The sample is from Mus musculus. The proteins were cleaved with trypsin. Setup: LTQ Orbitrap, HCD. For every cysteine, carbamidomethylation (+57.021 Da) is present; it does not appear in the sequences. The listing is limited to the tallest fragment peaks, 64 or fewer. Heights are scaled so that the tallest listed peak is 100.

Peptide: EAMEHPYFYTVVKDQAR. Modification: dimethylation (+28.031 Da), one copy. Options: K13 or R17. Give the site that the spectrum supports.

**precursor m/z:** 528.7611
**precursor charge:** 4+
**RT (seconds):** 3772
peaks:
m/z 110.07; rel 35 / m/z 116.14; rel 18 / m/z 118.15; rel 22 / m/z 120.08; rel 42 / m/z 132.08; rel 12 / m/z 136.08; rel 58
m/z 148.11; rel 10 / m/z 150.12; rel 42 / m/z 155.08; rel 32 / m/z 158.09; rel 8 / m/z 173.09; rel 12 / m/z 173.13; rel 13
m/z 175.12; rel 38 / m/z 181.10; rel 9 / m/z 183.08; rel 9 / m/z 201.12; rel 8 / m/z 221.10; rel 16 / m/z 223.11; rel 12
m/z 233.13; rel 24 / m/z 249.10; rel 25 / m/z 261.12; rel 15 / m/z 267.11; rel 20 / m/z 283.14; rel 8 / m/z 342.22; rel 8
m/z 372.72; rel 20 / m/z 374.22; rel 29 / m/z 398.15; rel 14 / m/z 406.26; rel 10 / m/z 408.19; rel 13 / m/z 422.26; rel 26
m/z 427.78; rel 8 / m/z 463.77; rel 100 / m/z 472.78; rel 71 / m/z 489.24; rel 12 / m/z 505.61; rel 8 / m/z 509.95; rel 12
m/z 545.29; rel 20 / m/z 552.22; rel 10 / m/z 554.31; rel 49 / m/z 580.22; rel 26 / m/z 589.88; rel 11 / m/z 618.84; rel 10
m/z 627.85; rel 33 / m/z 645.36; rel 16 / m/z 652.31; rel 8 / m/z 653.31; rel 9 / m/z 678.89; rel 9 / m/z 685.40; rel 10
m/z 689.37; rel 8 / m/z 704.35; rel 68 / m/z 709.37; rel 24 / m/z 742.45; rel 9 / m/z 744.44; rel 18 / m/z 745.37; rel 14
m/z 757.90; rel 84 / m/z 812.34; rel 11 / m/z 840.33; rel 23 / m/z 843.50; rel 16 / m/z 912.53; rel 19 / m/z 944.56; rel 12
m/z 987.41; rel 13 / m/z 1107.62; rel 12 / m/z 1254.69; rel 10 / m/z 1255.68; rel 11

The modification must be on K13, not on R17, to fit y1 at 175.12, y3 at 374.22 and y4 at 489.24. EAMEHPYFYTVVK[Dimethyl]DQAR, with K13 as the site.

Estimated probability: 0.90
Peaks accounted for: 463.77 = y8-H2O++ | 757.90 = y12++ | 472.78 = y8++ | 136.08 = immonium Y | 554.31 = y9++ | 120.08 = immonium F | 175.12 = y1 | 110.07 = immonium H | 627.85 = y10++ | 374.22 = y3 | 422.26 = y7++ | 580.22 = b5-H2O | 249.10 = int EH-H2O | 233.13 = int PY-CO | 709.37 = y11++ | 840.33 = b7-H2O | 372.72 = y6++ | 267.11 = int EH | 744.44 = y6 | 843.50 = y7 | 645.36 = y5 | 261.12 = int PY | 398.15 = int MEH | 173.13 = int TV-CO | 987.41 = b8-H2O | 408.19 = int PYF | 173.09 = a2 | 1107.62 = y9 | 944.56 = y8 | 489.24 = y4 | 1255.68 = y10 13C | 618.84 = y10-H2O++ | 1254.69 = y10 | 183.08 = b2-H2O | 505.61 = y12+++ | 201.12 = int TV | 158.09 = y1-NH3